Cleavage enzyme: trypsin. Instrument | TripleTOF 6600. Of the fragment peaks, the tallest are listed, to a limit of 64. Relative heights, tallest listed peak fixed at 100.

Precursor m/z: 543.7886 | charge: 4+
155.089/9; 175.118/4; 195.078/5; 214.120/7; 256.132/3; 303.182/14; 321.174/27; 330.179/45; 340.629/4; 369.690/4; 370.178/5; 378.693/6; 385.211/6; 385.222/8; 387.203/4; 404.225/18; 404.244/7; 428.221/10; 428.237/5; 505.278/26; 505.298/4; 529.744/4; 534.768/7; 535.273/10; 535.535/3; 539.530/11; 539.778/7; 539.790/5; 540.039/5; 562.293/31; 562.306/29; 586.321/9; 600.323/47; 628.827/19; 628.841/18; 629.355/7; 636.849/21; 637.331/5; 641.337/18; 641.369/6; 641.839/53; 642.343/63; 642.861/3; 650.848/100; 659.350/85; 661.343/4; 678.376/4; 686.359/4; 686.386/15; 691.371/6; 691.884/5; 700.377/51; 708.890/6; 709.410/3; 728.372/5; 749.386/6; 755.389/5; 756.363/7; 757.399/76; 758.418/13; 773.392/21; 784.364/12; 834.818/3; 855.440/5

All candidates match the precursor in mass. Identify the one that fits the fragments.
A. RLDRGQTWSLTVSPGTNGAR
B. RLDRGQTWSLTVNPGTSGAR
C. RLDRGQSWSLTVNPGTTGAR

RLDRGQSWSLTVNPGTTGAR, labeled C. Matched b and y fragment ions: 3 for A, 3 for B and 14 for C.

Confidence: 99%
Peak annotations: {"175.118": "y1", "214.120": "internal VN", "256.132": "internal PGT", "303.182": "y3", "321.174": "y7-H2O^2", "330.179": "y7^2", "370.178": "internal NPGT", "378.693": "y8-NH3^2", "385.222": "b3", "387.203": "y8^2", "404.225": "y4", "428.221": "y9-NH3^2", "505.278": "y5", "534.768": "b9-H2O^2", "535.273": "b9-NH3^2", "539.530": "prec-NH3^4", "539.778": "prec-NH3^4 iso1", "539.790": "prec-NH3^4 iso1", "540.039": "prec-NH3^4 iso2", "562.293": "y6", "600.323": "b10^2", "641.337": "y7-H2O", "641.839": "b11-H2O^2", "642.343": "y7-NH3", "650.848": "b11^2", "659.350": "y7", "691.371": "b12-H2O^2", "691.884": "b12-NH3^2", "700.377": "b12^2", "755.389": "y8-H2O", "756.363": "y8-NH3", "757.399": "b13^2", "773.392": "y8", "855.440": "y9-NH3"}